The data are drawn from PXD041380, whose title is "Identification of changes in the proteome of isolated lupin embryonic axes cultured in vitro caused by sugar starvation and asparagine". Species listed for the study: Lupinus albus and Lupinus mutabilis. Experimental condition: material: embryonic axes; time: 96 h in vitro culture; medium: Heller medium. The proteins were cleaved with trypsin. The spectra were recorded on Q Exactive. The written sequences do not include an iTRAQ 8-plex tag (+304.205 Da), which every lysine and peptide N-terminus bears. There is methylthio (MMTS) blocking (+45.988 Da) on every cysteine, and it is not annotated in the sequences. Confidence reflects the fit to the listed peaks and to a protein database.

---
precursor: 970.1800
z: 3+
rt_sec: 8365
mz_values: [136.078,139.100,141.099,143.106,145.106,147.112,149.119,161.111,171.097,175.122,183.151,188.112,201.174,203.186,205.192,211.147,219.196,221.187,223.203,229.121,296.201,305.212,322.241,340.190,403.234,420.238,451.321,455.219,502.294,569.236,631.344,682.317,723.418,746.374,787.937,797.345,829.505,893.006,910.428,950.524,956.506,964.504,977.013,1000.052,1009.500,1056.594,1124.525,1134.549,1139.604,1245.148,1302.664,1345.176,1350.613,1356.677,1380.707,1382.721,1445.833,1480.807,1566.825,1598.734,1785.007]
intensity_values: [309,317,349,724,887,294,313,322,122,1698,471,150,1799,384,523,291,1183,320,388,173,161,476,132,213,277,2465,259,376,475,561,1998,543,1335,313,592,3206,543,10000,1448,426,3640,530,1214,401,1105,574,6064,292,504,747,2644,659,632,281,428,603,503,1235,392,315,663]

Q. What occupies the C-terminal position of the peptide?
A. R, arginine.

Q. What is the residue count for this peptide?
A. 20 residues long.

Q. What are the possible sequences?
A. DCLDIVDPIEGKPLDEVVER (very high)

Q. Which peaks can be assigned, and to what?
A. 175.122 y1, 403.234 y3, 502.294 y4, 631.344 y5, 746.374 y6, 956.506 y8, 1445.833 y10, 723.418 y10^2, 787.937 y11^2, 1785.007 y13, 893.006 y13^2, 950.524 y14^2, 1000.052 y15^2, 1056.594 y16^2, 1245.148 y19^2, 420.238 b1, 569.236 b2, 682.317 b3, 797.345 b4, 910.428 b5, 1009.500 b6, 1124.525 b7, 977.013 b12^2, 1139.604 b15^2, 964.504 precursor-NH3^3, 829.505 internal PIEGK, 305.212 intact tag

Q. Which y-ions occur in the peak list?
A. y1, y3, y4, y5, y6, y8, y10, y11, y13, y14, y15, y16 and y19.

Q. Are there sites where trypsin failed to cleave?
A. No.

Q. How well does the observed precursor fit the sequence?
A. Error in ppm: 0.0 (calculated m/z 970.1800).